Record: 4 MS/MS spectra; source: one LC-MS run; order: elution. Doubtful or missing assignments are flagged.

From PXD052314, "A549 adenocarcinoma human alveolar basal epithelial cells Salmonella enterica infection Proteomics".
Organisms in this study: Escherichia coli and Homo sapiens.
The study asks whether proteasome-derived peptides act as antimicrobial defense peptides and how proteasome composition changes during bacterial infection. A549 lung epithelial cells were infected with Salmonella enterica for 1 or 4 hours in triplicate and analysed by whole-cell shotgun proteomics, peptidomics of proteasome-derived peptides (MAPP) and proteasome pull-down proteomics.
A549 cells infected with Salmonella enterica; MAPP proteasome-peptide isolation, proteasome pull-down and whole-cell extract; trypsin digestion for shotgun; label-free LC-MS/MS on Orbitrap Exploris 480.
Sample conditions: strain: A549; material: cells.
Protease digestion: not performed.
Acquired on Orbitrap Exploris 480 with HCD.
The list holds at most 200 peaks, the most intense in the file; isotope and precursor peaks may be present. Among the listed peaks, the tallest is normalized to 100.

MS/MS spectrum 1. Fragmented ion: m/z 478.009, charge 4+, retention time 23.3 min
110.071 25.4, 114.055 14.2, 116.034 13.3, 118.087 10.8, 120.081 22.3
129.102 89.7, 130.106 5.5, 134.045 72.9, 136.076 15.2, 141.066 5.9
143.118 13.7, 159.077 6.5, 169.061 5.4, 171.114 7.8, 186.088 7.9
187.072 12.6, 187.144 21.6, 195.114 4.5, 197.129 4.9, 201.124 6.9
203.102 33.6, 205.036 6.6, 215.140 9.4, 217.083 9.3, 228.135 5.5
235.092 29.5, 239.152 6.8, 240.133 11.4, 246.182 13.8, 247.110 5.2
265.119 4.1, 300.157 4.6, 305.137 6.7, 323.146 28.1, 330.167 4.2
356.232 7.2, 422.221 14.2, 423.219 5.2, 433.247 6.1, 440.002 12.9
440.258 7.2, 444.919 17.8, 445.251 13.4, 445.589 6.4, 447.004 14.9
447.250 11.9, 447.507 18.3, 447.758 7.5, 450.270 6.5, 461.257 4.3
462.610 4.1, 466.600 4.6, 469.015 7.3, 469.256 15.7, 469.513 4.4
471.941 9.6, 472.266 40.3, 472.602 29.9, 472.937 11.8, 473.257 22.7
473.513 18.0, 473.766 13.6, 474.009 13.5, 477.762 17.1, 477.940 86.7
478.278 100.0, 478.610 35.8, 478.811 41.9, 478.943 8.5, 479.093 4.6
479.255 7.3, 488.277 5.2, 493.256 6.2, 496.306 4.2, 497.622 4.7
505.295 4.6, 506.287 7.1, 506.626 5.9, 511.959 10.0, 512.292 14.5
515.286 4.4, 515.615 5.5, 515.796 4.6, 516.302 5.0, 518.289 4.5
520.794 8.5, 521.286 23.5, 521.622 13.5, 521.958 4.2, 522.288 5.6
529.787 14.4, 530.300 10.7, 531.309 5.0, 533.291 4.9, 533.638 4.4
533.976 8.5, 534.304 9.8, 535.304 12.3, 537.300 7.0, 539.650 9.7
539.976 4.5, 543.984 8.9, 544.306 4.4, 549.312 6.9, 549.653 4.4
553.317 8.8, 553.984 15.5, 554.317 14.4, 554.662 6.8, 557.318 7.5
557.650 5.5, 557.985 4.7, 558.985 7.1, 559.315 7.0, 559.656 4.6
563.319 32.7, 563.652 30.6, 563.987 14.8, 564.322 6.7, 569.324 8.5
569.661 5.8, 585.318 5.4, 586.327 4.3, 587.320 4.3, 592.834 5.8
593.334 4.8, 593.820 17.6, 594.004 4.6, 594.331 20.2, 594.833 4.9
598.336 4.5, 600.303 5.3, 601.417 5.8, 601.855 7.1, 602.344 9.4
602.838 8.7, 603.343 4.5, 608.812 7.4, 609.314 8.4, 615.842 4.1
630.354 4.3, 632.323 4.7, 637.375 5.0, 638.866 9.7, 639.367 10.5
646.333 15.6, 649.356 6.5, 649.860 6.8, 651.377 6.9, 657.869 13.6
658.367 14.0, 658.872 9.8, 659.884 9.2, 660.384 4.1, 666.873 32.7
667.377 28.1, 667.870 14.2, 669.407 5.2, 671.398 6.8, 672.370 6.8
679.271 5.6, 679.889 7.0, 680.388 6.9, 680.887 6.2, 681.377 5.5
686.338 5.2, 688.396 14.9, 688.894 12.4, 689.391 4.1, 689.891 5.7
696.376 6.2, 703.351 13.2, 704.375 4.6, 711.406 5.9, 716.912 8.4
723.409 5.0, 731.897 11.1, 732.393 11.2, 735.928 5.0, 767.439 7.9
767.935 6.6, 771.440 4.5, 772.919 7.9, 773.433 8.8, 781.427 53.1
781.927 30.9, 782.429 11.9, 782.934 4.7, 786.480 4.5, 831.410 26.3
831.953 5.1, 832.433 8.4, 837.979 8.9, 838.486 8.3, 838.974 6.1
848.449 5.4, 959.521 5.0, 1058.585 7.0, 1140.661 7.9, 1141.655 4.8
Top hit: ANHVAKKDNKVAVGELTD
Confidence: 99%
PTMs: none; Intensity explained: 26%; Cleavages seen: 10 of 17
What each peak is: y1 at 134.045 | b15²⁺ at 781.427 | b4-NH3²⁺ at 203.102 | b15²⁺ iso1 at 781.927 | y2 at 235.092 | b3 at 323.146 | imm. H at 110.071 | b15³⁺ at 521.286 | b11-H2O²⁺ at 594.331 | prec-H2O⁴⁺ at 473.513 | b13²⁺ at 688.396 | b4 at 422.221 | prec-H2O⁴⁺ iso1 at 473.766 | b15³⁺ iso1 at 521.622 | y1-H2O at 116.034 | b13²⁺ iso1 at 688.894 | b15²⁺ iso2 at 782.429 | b12²⁺ iso1 at 639.367 | b12²⁺ at 638.866 | y2-H2O at 217.083 | b16²⁺ at 837.979 | b14²⁺ at 716.912 | b16²⁺ iso1 at 838.486 | b2 at 186.088 | b15-NH3²⁺ at 772.919 | b16³⁺ at 558.985 | b13-NH3²⁺ at 679.889 | b16³⁺ iso1 at 559.315 | b13-NH3²⁺ iso1 at 680.388 | b3-H2O at 305.137 | b13-NH3²⁺ iso2 at 680.887 | b5 at 493.256 | b13²⁺ iso3 at 689.891 | b15³⁺ iso3 at 522.288 | internal AVG at 228.135 | b2-NH3 at 169.061 | y7-H2O at 686.338 | b11-H2O²⁺ iso1 at 594.833 | b15²⁺ iso3 at 782.934 | internal GEL at 300.157 | b12-NH3²⁺ at 630.354 | y3-H2O at 330.167 | b15³⁺ iso2 at 521.958 | b13²⁺ iso2 at 689.391

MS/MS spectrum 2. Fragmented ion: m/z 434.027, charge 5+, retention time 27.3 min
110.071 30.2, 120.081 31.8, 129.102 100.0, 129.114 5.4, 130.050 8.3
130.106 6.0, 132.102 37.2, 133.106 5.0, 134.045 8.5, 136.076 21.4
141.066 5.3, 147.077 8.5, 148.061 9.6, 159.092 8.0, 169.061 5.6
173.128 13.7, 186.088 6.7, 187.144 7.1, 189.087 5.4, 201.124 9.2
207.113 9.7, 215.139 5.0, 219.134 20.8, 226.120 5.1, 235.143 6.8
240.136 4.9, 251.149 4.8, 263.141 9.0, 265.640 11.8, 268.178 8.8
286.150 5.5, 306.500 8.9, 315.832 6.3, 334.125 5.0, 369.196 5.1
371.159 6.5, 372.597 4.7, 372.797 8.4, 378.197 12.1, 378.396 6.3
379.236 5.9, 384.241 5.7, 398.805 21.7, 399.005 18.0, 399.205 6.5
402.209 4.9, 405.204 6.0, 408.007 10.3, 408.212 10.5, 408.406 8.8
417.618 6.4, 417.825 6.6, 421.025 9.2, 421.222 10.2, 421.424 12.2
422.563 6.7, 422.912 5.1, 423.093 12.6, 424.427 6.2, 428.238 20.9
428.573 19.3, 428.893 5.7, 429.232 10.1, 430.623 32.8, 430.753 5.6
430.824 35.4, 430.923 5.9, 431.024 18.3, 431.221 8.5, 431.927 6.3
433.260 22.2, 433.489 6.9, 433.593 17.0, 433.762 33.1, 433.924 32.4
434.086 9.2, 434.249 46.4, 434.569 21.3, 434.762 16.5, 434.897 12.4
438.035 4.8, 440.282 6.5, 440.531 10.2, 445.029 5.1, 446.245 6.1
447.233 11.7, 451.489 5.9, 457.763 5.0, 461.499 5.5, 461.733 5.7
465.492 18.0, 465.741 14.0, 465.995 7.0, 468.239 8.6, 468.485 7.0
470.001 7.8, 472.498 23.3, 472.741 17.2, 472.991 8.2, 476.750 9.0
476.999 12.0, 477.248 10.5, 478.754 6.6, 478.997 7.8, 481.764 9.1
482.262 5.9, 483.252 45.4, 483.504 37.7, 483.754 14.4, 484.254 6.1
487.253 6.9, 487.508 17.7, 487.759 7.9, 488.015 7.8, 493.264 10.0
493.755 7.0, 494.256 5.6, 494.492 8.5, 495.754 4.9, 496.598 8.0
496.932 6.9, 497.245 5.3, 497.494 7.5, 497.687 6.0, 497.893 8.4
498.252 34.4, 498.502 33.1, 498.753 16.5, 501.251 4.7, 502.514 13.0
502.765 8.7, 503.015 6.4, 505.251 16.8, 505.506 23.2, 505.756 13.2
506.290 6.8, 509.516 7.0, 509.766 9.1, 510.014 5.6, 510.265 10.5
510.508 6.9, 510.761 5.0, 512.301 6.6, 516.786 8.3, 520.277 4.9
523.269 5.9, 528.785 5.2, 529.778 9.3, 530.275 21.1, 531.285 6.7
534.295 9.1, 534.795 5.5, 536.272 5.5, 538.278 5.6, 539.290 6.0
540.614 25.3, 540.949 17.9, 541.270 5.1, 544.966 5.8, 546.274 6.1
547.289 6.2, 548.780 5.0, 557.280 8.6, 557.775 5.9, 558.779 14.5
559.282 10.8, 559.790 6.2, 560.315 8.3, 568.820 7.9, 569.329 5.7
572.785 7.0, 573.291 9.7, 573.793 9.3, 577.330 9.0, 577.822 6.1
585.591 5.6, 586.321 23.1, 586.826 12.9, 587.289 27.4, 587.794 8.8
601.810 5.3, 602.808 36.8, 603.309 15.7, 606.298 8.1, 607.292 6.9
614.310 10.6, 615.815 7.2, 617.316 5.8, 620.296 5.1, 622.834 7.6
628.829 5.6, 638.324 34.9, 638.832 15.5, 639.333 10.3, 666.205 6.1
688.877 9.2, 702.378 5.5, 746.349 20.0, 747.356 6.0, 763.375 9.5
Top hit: KRFDSEKAGDREVQRTML
Confidence: 90%
PTMs: none; Intensity explained: 21%; Cleavages seen: 9 of 17
What each peak is: y1 at 132.102 | y10²⁺ at 602.808 | prec-NH3⁵⁺ iso1 at 430.824 | y11²⁺ at 638.324 | prec-NH3⁵⁺ at 430.623 | imm. F at 120.081 | y14³⁺ at 540.614 | b4-NH3 at 530.275 | b6-NH3 at 746.349 | prec-NH3⁵⁺ iso2 at 431.024 | y14³⁺ iso1 at 540.949 | y10²⁺ iso1 at 603.309 | b10-H2O²⁺ at 558.779 | b4-NH3²⁺ at 265.640 | b10-H2O²⁺ iso1 at 559.282 | b9²⁺ at 510.265 | b6 at 763.375 | b8²⁺ at 481.764 | y2 at 263.141 | y17⁵⁺ at 408.406 | b2-NH3 at 268.178 | prec-NH3⁵⁺ iso3 at 431.221 | y8²⁺ at 516.786 | b4 at 547.289 | b7²⁺ at 446.245 | b6-NH3 iso1 at 747.356 | b8²⁺ iso1 at 482.262 | b5-NH3 at 617.316 | y12²⁺ at 702.378 | imm. R at 129.114 | y1 iso1 at 133.106 | y10³⁺ at 402.209

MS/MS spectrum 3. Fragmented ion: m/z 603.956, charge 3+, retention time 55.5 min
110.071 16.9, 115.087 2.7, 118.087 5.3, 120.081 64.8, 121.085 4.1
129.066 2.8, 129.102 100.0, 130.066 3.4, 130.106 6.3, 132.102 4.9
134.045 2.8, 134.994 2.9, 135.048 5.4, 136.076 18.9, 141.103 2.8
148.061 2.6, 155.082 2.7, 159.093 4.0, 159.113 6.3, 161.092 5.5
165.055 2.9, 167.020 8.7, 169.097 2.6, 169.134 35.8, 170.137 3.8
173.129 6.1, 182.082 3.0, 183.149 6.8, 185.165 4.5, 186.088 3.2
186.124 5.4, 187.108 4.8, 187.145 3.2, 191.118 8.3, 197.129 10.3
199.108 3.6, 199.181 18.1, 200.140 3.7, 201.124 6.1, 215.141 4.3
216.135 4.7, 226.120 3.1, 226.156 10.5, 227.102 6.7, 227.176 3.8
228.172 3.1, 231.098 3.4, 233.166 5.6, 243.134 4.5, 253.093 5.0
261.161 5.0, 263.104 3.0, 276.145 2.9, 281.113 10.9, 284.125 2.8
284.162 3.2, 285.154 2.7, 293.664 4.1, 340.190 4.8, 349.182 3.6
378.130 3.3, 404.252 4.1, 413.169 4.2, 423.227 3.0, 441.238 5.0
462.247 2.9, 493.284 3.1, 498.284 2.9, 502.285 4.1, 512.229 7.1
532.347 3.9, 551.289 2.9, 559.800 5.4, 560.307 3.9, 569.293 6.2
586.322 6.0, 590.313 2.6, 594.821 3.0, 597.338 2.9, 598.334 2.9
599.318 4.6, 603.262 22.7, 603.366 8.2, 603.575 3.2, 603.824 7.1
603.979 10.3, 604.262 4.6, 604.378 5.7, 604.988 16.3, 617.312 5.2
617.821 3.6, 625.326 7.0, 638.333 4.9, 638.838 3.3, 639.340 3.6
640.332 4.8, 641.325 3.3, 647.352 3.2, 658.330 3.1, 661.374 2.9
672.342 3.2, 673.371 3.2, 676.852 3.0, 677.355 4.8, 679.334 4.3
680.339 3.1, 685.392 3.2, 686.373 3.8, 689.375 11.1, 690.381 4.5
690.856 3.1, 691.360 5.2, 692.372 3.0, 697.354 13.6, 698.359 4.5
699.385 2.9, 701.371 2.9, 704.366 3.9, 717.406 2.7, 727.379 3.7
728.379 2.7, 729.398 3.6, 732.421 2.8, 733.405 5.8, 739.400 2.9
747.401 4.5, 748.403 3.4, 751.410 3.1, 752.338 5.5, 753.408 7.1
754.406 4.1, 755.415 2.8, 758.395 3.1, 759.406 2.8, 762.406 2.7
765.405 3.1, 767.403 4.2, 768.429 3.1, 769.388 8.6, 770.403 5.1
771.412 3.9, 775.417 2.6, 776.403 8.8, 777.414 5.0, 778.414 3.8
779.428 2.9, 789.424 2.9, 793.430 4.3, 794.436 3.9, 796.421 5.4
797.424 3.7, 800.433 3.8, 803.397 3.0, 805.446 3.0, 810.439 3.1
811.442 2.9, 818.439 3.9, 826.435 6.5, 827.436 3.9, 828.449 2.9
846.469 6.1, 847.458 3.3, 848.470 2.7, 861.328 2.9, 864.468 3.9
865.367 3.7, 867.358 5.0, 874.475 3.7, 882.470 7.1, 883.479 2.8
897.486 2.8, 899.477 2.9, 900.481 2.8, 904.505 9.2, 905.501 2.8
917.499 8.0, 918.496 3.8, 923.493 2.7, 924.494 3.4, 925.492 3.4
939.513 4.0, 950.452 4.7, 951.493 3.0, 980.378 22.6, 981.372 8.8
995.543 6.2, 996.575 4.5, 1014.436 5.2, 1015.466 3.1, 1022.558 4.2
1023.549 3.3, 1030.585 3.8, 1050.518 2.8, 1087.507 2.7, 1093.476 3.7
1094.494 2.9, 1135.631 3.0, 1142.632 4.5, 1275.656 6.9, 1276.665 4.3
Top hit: PELTQQVFDAKNM[Oxidation]MAA
Confidence: 50%
Lower-ranked matches: PELTQQVFDAKNMM[Oxidation]AA (confidence 50%)
What each peak is, taking the likeliest candidate: imm. F at 120.081 | b6 at 697.354 | b2 at 227.102 | b5 at 569.293 | y7 at 752.338 | y2 at 161.092 | b7 at 796.421 | y6-CH4SO at 617.312 | y9 at 1014.436 | b4 at 441.238 | y8 at 867.358 | b12-H2O²⁺ at 677.355 | b3 at 340.190 | b6 iso1 at 698.359 | b6-H2O at 679.334 | imm. F iso1 at 121.085 | b7 iso1 at 797.424 | a2 at 199.108 | a7 at 768.429 | b6-H2O iso1 at 680.339 | b4-H2O at 423.227 | b5-H2O at 551.289
Likely interfering peptide: PVSVKPGEEVIPKDENGKILFD (4+), giving y1 at 134.045 | b2 at 197.129 | y2 at 281.113 | b3 at 284.162 | b8 at 794.436 | b10 at 1022.558 | b11 at 1135.631 | y11 at 1275.656

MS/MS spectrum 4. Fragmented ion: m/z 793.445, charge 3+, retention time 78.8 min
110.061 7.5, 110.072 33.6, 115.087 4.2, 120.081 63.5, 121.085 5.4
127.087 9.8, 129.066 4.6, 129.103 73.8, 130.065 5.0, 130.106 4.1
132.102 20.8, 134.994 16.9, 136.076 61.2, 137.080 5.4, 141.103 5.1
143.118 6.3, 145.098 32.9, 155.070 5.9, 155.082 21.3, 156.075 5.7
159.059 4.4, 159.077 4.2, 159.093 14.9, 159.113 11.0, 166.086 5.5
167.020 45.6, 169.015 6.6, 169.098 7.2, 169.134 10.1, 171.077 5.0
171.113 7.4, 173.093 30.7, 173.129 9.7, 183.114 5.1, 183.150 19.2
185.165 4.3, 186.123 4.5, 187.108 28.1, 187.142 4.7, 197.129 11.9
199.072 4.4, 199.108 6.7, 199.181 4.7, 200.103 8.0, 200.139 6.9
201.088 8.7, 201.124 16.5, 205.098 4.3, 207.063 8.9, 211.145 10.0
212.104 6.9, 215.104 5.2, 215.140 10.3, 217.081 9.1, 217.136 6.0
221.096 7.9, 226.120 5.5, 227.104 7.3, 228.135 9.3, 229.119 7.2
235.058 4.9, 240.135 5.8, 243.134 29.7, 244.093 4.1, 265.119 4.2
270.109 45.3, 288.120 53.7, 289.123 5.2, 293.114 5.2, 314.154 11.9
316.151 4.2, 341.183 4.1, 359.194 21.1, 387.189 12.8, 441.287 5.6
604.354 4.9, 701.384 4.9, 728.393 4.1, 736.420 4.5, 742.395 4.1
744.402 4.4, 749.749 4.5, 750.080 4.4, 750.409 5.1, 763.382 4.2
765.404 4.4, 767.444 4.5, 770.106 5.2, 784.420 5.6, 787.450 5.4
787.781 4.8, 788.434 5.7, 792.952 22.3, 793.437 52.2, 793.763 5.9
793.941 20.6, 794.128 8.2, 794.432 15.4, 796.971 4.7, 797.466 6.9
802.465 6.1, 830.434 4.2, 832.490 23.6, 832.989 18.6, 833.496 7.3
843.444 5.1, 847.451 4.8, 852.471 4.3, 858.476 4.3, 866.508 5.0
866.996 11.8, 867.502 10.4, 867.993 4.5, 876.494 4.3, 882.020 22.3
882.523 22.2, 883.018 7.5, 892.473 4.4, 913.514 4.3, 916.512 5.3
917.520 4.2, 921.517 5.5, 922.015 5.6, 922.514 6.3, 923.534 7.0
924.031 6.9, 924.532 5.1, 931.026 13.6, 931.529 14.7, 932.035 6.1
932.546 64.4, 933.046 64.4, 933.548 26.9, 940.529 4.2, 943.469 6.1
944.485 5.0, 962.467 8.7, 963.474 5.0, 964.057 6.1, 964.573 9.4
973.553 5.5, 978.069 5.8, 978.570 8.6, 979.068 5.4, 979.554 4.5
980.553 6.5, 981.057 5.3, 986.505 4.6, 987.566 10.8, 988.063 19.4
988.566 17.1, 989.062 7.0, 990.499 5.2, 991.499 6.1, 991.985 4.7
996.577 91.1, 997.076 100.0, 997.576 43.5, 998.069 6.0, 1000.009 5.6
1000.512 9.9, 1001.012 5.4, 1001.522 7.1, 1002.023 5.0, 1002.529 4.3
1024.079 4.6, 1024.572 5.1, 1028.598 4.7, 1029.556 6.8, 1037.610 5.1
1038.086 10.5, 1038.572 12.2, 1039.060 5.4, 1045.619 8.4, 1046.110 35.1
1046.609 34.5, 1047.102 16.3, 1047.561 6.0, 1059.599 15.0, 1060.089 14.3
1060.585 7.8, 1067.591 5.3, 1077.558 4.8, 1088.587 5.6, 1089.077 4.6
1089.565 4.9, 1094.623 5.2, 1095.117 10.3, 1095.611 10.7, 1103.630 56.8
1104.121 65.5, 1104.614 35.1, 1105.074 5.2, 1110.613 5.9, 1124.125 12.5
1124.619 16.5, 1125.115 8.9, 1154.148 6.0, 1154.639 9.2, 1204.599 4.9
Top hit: ATDVQTVAQRLKFRLNLYEL
Confidence: 99%
PTMs: none; Intensity explained: 55%; Cleavages seen: 13 of 19
What each peak is: y16²⁺ iso1 at 997.076 | y16²⁺ at 996.577 | y15²⁺ iso1 at 933.046 | y15²⁺ at 932.546 | imm. F at 120.081 | imm. Y at 136.076 | y18²⁺ at 1103.630 | b3 at 288.120 | b3-H2O at 270.109 | y16²⁺ iso2 at 997.576 | y17²⁺ at 1046.110 | y17²⁺ iso1 at 1046.609 | a2 at 145.098 | b2 at 173.093 | y2-H2O at 243.134 | internal DV-CO at 187.108 | y15²⁺ iso2 at 933.548 | y13²⁺ at 832.490 | y14²⁺ at 882.020 | y14²⁺ iso1 at 882.523 | b2-H2O at 155.082 | a4 at 359.194 | y1 at 132.102 | y16-NH3²⁺ at 988.063 | y13²⁺ iso1 at 832.989 | y16-NH3²⁺ iso1 at 988.566 | internal TV at 201.124 | b19²⁺ iso1 at 1124.619 | y17²⁺ iso2 at 1047.102 | b18²⁺ at 1059.599 | b4 at 387.189 | b19²⁺ at 1124.125 | y16-H2O²⁺ at 987.566 | y18-NH3²⁺ iso1 at 1095.611 | y18-NH3²⁺ at 1095.117 | internal TV-CO at 173.129 | internal VQ at 228.135 | internal TD at 217.081 | b19²⁺ iso2 at 1125.115 | b17²⁺ iso1 at 978.570 | internal AQ at 200.103 | y14²⁺ iso2 at 883.018 | internal VA at 171.113 | y13²⁺ iso2 at 833.496 | y15-H2O²⁺ at 923.534 | y16-NH3²⁺ iso2 at 989.062 | internal VQ-CO at 200.139 | y15-H2O²⁺ iso1 at 924.031 | b16²⁺ iso2 at 922.514 | internal VA-CO at 143.118 | y16²⁺ iso3 at 998.069 | y19²⁺ at 1154.148 | b17²⁺ at 978.069 | b16²⁺ iso1 at 922.015 | b16²⁺ at 921.517 | imm. F iso1 at 121.085 | imm. Y iso1 at 137.080 | b17²⁺ iso2 at 979.068 | prec-H2O³⁺ at 787.450 | y8 at 1067.591 | internal YE at 293.114 | y18-H2O²⁺ at 1094.623 | internal DV at 215.104 | b3 iso1 at 289.123 | internal TV-H2O at 183.114 | y15-H2O²⁺ iso2 at 924.532 | prec-H2O³⁺ iso1 at 787.781 | y12²⁺ at 796.971 | internal TD-H2O at 199.072 | internal YE-CO at 265.119 | internal TDV at 316.151